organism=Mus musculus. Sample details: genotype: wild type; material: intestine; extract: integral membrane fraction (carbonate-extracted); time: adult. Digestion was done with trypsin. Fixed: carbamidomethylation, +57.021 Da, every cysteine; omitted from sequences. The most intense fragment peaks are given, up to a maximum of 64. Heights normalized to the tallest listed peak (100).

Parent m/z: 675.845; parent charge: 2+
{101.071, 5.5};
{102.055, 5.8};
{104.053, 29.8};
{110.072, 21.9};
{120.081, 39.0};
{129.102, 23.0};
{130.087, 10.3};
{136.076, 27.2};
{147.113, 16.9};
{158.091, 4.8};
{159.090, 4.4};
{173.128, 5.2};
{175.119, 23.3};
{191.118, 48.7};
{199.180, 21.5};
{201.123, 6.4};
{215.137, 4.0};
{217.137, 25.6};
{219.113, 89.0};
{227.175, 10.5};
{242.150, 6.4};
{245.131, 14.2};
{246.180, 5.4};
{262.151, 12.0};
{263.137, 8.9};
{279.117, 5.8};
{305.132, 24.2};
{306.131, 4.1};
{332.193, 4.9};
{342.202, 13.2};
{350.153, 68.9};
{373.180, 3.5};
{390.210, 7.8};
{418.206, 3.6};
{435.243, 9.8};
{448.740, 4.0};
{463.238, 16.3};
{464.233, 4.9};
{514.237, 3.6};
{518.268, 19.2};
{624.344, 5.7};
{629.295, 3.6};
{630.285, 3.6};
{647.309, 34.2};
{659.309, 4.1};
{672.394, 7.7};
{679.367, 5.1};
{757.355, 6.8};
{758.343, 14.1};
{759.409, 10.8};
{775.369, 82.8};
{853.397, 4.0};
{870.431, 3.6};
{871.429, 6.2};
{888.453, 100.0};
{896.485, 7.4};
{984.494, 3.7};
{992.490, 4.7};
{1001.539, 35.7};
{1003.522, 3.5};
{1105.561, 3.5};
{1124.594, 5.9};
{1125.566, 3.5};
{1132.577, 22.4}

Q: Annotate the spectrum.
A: y1 +R 175.119; y2 +S 262.151; y3 +Q 390.210; y4 +Q 518.268; y5 +E 647.309; y6 +Q 775.369; y7 +I 888.453; y8 +I 1001.539; y9 +M 1132.577; b2 +AF 219.113; b3 +M 350.153; b4 +I 463.238; y1-NH3 158.091; y3-NH3 373.180; y5-H2O 629.295; y5-NH3 630.285; y6-H2O 757.355; y6-NH3 758.343; y7-NH3 871.429; a2 191.118; a4 435.243; II-CO internal 199.180; MI-CO internal 217.137; II internal 227.175; IQ internal 242.150; MI internal 245.131; FM internal 279.117; imm. Q 101.071; imm. E 102.055; imm. M 104.053; imm. F 120.081

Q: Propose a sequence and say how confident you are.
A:
#1 AFMIIQEQQSR (prob. 99%)

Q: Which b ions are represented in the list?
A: b2, b3 and b4.

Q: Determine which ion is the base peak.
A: m/z 888.453 = y7; the last 7 residues (IQEQQSR), charge 1+.

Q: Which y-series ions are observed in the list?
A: y1, y2, y3, y4, y5, y6, y7, y8 and y9.

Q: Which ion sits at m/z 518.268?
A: At m/z 518.268 the ion is y4, which denotes the last 4 residues (QQSR), charge 1+.